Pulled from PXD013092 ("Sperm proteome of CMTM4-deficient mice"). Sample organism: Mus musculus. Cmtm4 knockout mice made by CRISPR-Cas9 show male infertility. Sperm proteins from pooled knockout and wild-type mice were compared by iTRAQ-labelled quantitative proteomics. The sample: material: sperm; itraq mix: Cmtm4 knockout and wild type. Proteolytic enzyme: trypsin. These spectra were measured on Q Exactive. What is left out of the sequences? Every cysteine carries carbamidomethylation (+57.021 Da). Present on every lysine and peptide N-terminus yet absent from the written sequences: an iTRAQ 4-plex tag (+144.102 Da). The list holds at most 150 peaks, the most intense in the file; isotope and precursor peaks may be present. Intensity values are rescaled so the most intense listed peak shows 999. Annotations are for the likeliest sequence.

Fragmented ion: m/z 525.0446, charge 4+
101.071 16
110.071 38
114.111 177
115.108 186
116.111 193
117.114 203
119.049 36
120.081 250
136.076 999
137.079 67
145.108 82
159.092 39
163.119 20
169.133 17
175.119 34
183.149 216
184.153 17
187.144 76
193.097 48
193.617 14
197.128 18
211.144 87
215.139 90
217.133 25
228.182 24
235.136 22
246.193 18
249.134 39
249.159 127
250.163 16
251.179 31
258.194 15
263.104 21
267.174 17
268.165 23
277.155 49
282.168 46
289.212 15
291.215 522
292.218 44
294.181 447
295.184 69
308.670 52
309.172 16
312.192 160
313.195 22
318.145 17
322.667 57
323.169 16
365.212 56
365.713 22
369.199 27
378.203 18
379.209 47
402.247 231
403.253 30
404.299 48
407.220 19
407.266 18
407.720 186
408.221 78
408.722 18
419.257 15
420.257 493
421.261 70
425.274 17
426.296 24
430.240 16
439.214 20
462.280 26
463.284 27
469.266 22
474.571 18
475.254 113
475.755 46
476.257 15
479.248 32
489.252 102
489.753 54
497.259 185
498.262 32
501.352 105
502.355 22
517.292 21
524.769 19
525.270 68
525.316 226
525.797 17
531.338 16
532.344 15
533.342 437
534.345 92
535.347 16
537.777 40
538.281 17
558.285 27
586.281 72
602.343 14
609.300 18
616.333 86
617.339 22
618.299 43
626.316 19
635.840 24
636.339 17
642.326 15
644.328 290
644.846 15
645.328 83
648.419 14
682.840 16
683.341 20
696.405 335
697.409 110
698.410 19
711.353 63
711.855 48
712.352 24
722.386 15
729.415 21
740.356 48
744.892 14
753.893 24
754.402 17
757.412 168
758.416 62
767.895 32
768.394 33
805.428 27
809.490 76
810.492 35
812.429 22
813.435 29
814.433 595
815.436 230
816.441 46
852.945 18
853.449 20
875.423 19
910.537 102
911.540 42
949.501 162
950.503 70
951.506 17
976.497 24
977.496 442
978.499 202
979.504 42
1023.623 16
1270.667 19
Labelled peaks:
101.071: immonium Q
110.071: immonium H
114.111: reporter ion
115.108: reporter ion
116.111: reporter ion
117.114: reporter ion
120.081: immonium F
136.076: immonium Y
137.079: immonium Y isotope
145.108: whole tag
183.149: internal PI-CO
184.153: internal PI-CO isotope
187.144: internal IT-CO
197.128: internal IT-H2O
211.144: internal PI
215.139: internal IT
249.134: b3++
249.159: internal LY-CO
250.163: internal LY-CO isotope
267.174: y3++
277.155: internal LY
282.168: b1
291.215: y1
292.218: y1 isotope
294.181: internal PIT-H2O
295.184: internal PIT-H2O isotope
312.192: internal PIT
313.195: internal PIT isotope
318.145: internal GYP
322.667: b4++
323.169: b4++ isotope
369.199: b2
378.203: internal TLY
379.209: b5++
402.247: y2-H2O
403.253: y2-H2O isotope
407.720: b6++
408.221: b6++ isotope
408.722: b6++ 2nd isotope
420.257: y2
421.261: y2 isotope
425.274: internal PITL
469.266: a3
475.254: internal YPIT
476.257: internal YPIT isotope
479.248: b3-H2O
489.252: b7++
489.753: b7++ isotope
497.259: b3
498.262: b3 isotope
533.342: y3
534.345: y3 isotope
535.347: y3 2nd isotope
537.777: b8++
538.281: b8++ isotope
616.333: a4
617.339: a4 isotope
626.316: b4-H2O
635.840: b10-H2O++
636.339: b10-H2O++ isotope
644.328: b4
644.846: b10++
645.328: b4 isotope
696.405: y4
697.409: y4 isotope
698.410: y4 2nd isotope
729.415: a5
757.412: b5
758.416: b5 isotope
809.490: y5
810.492: y5 isotope
814.433: b6
815.436: b6 isotope
816.441: b6 2nd isotope
910.537: y6
911.540: y6 isotope
949.501: a7
950.503: a7 isotope
951.506: a7 2nd isotope
977.496: b7
978.499: b7 isotope
979.504: b7 2nd isotope
1023.623: y7
1270.667: b10-H2O
Peptide candidates:
1. HSQFIGYPITLYLEK (prob. 99%)
Monoisotopic mass: 2096.1550 Da; Mass error: -2.7 ppm; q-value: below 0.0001; Species: Mus musculus; Order taken from the database: none